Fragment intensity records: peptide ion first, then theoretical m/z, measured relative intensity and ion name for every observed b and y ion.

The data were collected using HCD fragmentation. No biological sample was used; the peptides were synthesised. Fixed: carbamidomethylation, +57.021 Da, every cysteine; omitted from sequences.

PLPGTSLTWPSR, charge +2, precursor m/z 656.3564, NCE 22
211.144	120 = b2
359.204	20 = y3
545.283	10 = y4
551.288	999 = y10++
607.830	30 = y11++
646.331	20 = y5
846.447	20 = y7
1004.516	10 = y9
1101.569	270 = y10

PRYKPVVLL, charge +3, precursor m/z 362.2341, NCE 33
132.102	999 = y1
245.186	110 = y2
254.161	290 = b2
273.163	90 = b4++
321.690	350 = b5++
371.224	460 = b6++
417.224	120 = b3
420.758	170 = b7++
477.300	10 = b8++
545.319	799 = b4
642.372	50 = b5
741.441	250 = b6
840.509	60 = b7

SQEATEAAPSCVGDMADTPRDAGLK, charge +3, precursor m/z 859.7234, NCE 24
216.098	226 = b2
345.140	161 = b3
416.178	97 = b4
517.225	32 = b5
646.268	32 = b6
717.305	64 = b7
788.342	97 = b8
857.484	64 = y8
895.414	999 = y17++
930.933	419 = y18++
966.451	387 = y19++
1030.972	290 = y20++
1081.496	354 = y21++
1117.015	193 = y22++
1174.589	32 = y11
1181.536	226 = y23++

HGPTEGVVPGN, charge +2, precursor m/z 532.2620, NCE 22
133.061	40 = y1
190.082	10 = y2
287.135	999 = y3
386.203	40 = y4
389.198	10 = b8++
678.321	60 = b7
777.389	819 = b8
931.463	20 = b10

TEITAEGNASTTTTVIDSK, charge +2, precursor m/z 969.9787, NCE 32
147.113	140 = y1
231.098	999 = b2
234.145	320 = y2
344.182	180 = b3
349.172	340 = y3
445.229	130 = b4
462.256	360 = y4
516.266	80 = b5
561.324	160 = y5
662.372	230 = y6
763.420	120 = y7
864.467	170 = y8
887.411	70 = b9
965.515	250 = y9
1052.547	450 = y10
1123.584	300 = y11
1237.627	170 = y12
1294.649	579 = y13
1423.691	290 = y14
1494.728	200 = y15
1595.776	160 = y16

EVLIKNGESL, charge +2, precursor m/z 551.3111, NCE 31
132.102	400 = y1
219.134	537 = y2
229.118	512 = b2
342.202	187 = b3
519.241	75 = y5
647.336	999 = y6
760.420	612 = y7
873.504	724 = y8
883.488	50 = b8
970.520	50 = b9

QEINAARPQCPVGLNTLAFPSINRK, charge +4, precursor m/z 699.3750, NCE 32
147.113	10 = y1
258.108	130 = b2
357.716	320 = y6++
371.193	40 = b3
417.257	30 = y3
431.251	140 = y7++
466.769	20 = y8++
485.235	10 = b4
523.311	20 = y9++
530.341	30 = y4
573.835	10 = y10++
584.780	30 = b10++
617.373	130 = y5
630.857	20 = y11++
682.841	40 = b12++
687.399	10 = y12++
711.351	70 = b13++
714.426	999 = y6
715.909	60 = y13++
747.076	10 = y20+++
767.893	40 = b14++
770.755	20 = y21+++
783.411	40 = b7
808.769	30 = y22+++
813.970	60 = y15++
824.915	40 = b15++
846.464	20 = y23+++
861.494	320 = y7
875.439	40 = b16++
880.464	20 = b8
883.462	10 = b24+++
893.985	10 = y16++
932.531	430 = y8
967.499	20 = b18++
1006.541	20 = y18++
1045.615	70 = y9
1146.663	40 = y10
1168.553	20 = b10
1260.706	40 = y11
1364.674	10 = b12
1430.811	20 = y13

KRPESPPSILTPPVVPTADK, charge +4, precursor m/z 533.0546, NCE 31
147.113	100 = y1
262.140	60 = y2
266.142	260 = y5++
285.203	20 = b2
299.669	20 = b5++
315.676	20 = y6++
333.177	100 = y3
348.195	40 = b6++
369.217	10 = b10+++
396.722	20 = b7++
402.900	40 = b11+++
413.737	150 = y8++
434.225	120 = y4
440.238	150 = b8++
462.263	919 = y9++
467.601	10 = b13+++
496.780	450 = b9++
511.299	20 = b4
531.277	999 = y5
553.322	390 = b10++
598.331	20 = b5
603.846	559 = b11++
630.346	250 = y6
652.372	90 = b12++
695.383	20 = b6
700.898	60 = b13++
729.414	110 = y7
750.433	250 = b14++
792.436	20 = b7
799.967	20 = b15++
826.467	400 = y8
879.468	50 = b8
923.520	240 = y9
992.552	90 = b9
1024.567	30 = y10
1105.636	30 = b10
1206.684	90 = b11

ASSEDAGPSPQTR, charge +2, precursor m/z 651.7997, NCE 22
159.076	30 = b2
175.119	50 = y1
246.108	10 = b3
276.167	70 = y2
375.151	80 = b4
404.225	10 = y3
490.178	210 = b5
501.278	370 = y4
561.215	320 = b6
572.765	330 = y11++
588.310	50 = y5
616.281	70 = y12++
618.237	340 = b7
685.363	849 = y6
715.289	20 = b8
742.384	999 = y7
802.321	150 = b9
813.421	330 = y8
928.448	260 = y9
1027.433	40 = b11
1057.491	40 = y10
1128.480	30 = b12
1144.523	40 = y11

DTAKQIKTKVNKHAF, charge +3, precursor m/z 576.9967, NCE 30
166.086	448 = y1
217.082	448 = b2
237.123	758 = y2
374.182	861 = y3
416.214	138 = b4
422.245	241 = y7++
443.753	138 = b8++
472.769	517 = y8++
502.277	69 = y4
507.801	448 = b9++
536.817	172 = y9++
544.273	310 = b5
557.335	207 = b10++
593.359	276 = y10++
614.356	138 = b11++
616.320	310 = y5
657.388	758 = y11++
678.404	861 = b12++
715.389	482 = y6
721.436	551 = y12++
746.933	207 = b13++
756.954	999 = y13++
782.452	138 = b14++
785.452	207 = b7
843.484	241 = y7
944.531	276 = y8
1072.626	34 = y9

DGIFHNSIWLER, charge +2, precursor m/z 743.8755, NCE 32
173.056	20 = b2
175.119	200 = y1
286.140	290 = b3
304.162	70 = y2
417.246	90 = y3
433.208	20 = b4
527.775	619 = y8++
570.267	140 = b5
592.298	30 = b10++
601.309	350 = y9++
603.325	220 = y4
657.851	30 = y10++
684.310	70 = b6
686.362	230 = y11++
716.409	100 = y5
771.342	60 = b7
803.441	410 = y6
884.426	50 = b8
917.484	999 = y7
1054.543	569 = y8
1070.505	40 = b9
1183.589	30 = b10
1201.611	290 = y9
1312.632	20 = b11

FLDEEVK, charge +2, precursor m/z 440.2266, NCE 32
147.113	150 = y1
246.181	320 = y2
261.160	80 = b2
375.224	90 = y3
376.187	20 = b3
504.266	210 = y4
619.293	999 = y5
732.377	509 = y6

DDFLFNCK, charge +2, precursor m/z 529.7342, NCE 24
147.113	10 = y1
231.061	230 = b2
307.143	80 = y2
378.130	470 = b3
414.707	160 = y6++
421.186	220 = y3
491.214	90 = b4
568.255	999 = y4
638.282	20 = b5
681.339	599 = y5
828.407	280 = y6